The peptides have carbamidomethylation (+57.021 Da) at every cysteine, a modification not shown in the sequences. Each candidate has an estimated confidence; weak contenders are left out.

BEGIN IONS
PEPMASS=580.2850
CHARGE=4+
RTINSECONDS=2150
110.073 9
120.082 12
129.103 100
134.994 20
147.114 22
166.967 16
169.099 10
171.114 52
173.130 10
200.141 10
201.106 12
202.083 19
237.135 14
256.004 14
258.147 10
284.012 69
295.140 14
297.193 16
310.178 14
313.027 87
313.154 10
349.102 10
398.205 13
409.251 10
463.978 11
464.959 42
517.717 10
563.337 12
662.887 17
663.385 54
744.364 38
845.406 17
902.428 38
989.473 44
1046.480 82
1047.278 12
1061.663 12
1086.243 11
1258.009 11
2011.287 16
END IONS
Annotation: imm(F) = 120.082; y1-H2O = 129.103; y1 = 147.114; GSG internal = 202.083; IGS internal = 258.147; y2 = 310.178; y3 = 409.251; y6 = 744.364; y7 = 845.406; y8 = 902.428; y9 = 989.473; y10 = 1046.480
Top hit: QEDFELIQRIGSGTYGDVYK
Conf.: fairly high, 90%
PTMs: none | Formula: C103H156N26O35 | Calculated monoisotopic mass: 2317.1226 Da | Matched intensity: 41% | Bond coverage: 8 of 19 | Precursor neutral mass: 2317.111 Da | Order not shown by the fragments: Q1-I10, Y15-D17

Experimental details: The specimen is from Homo sapiens. The spectra were recorded with HCD fragmentation.